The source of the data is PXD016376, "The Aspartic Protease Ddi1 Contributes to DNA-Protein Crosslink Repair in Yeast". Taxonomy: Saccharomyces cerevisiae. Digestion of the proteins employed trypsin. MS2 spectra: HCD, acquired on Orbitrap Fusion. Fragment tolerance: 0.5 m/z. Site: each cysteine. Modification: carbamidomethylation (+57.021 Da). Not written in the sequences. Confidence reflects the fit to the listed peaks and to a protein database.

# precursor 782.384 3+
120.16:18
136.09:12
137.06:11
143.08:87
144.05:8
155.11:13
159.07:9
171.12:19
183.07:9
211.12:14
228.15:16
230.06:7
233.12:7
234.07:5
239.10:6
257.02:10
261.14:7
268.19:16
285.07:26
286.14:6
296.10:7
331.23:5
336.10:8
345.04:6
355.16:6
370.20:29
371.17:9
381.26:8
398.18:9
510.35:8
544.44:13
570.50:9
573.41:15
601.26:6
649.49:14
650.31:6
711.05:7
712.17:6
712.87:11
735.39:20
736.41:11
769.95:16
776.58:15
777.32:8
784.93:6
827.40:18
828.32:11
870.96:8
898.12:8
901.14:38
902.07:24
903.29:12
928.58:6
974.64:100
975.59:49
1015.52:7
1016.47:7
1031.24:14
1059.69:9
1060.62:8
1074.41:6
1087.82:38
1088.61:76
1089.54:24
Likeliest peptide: GIGGIFFDDYDER(+10)DPQEILK(+8) (high)
Modifications: a heavy SILAC label on R13 and a heavy SILAC label on K20 | Calculated monoisotopic mass: 2344.1342 Da | Backbone bonds with an ion: 14 of 19 | Protein: Oxygen-dependent coproporphyrinogen-III oxidase (HEM13, P11353) | Protein positions: 207-226 | Taxon: Saccharomyces cerevisiae | Observed mass: 2344.130 Da
Assigned peaks:
120.16:18 "F immonium"
136.09:12 "Y immonium"
137.06:11 "none"
143.08:87 "a2"
144.05:8 "none"
155.11:13 "y1"
159.07:9 "none"
171.12:19 "b2"
183.07:9 "none"
211.12:14 "none"
228.15:16 "b3"
230.06:7 "none"
233.12:7 "none"
234.07:5 "none"
239.10:6 "none"
257.02:10 "none"
261.14:7 "none"
268.19:16 "y2"
285.07:26 "b4"
286.14:6 "none"
296.10:7 "none"
331.23:5 "none"
336.10:8 "none"
345.04:6 "none"
355.16:6 "none"
370.20:29 "a5"
371.17:9 "none"
381.26:8 "y3"
398.18:9 "b5"
510.35:8 "y4"
544.44:13 "none"
570.50:9 "none"
573.41:15 "y9²⁺"
601.26:6 "none"
649.49:14 "none"
650.31:6 "none"
711.05:7 "none"
712.17:6 "none"
712.87:11 "none"
735.39:20 "y6"
736.41:11 "y6+i"
769.95:16 "y12²⁺"
776.58:15 "parent-H2O³⁺"
777.32:8 "none"
784.93:6 "none"
827.40:18 "y13²⁺"
828.32:11 "none"
870.96:8 "none"
898.12:8 "none"
901.14:38 "y14²⁺"
902.07:24 "none"
903.29:12 "none"
928.58:6 "none"
974.64:100 "y15²⁺"
975.59:49 "none"
1015.52:7 "none"
1016.47:7 "y8"
1031.24:14 "y16²⁺"
1059.69:9 "y17²⁺"
1060.62:8 "none"
1074.41:6 "none"
1087.82:38 "y18²⁺"
1088.61:76 "none"
1089.54:24 "none"